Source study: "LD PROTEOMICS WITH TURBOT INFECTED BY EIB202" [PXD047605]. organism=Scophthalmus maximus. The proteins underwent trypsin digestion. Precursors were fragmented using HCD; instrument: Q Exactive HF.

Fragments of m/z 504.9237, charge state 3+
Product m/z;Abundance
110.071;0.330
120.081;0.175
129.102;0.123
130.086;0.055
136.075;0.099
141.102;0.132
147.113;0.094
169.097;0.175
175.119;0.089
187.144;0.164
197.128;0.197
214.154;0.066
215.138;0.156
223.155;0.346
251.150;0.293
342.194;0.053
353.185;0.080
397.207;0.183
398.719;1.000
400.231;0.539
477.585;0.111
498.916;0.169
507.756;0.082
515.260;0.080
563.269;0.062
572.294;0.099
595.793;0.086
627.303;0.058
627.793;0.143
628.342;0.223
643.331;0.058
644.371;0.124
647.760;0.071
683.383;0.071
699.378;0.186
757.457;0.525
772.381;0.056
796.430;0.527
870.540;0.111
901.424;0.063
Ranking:
* QLQELEEAHM(ox)LR (90%)
Chemical formula: C63H105N19O22S
Calculated mass: 1511.7402 Da
Error: +6.0 ppm
Explained intensity: 19%
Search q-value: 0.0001
Observed mass: 1511.749 Da
Annotated peaks: 110.071 -> immonium H; 175.119 -> y1+; 214.154 -> a2+; 353.185 -> b3-NH3+; 498.916 -> parent-H2O+++; 507.756 -> y8++; 563.269 -> y9-H2O++; 572.294 -> y4+; 627.303 -> y10-H2O++; 627.793 -> y10-NH3++; 643.331 -> y5+; 772.381 -> y6+; 901.424 -> y7+